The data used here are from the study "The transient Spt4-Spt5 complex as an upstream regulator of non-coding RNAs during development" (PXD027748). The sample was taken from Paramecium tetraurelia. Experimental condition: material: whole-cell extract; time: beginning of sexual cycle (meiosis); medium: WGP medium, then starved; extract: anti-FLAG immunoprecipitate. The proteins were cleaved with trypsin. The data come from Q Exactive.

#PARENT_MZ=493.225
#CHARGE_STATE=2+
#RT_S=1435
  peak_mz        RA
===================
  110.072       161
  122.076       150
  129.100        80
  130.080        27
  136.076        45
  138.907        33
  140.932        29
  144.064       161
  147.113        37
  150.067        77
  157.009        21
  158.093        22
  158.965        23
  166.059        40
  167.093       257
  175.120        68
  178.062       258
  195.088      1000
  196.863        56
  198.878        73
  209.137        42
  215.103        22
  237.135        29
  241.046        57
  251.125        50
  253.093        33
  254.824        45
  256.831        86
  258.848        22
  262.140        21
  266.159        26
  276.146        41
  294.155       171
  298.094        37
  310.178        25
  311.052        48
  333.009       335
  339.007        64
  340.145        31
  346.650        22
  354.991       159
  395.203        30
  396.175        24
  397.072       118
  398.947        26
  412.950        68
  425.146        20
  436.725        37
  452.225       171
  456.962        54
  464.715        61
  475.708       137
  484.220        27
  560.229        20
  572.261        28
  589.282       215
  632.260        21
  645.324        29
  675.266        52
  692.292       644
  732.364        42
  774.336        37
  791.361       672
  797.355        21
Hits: {"GHVCHGYGR": "99%"}
Formula: C41H60N16O11S | Share of listed intensity explained: 59% | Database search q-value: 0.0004 | Measured neutral mass: 984.435 Da
Fragment ions: 110.072 imm H, 136.076 imm Y, 158.093 y1-NH3, 167.093 a2, 175.120 y1, 195.088 b2, 237.135 HV internal, 266.159 a3, 276.146 b3-H2O, 294.155 b3, 298.094 CHG internal, 340.145 HVC internal, 346.650 y6^2, 395.203 y3, 452.225 y4, 464.715 y8^2, 484.220 p-H2O^2, 572.261 y5-NH3, 589.282 y5, 675.266 y6-NH3, 692.292 y6, 774.336 y7-NH3, 791.361 y7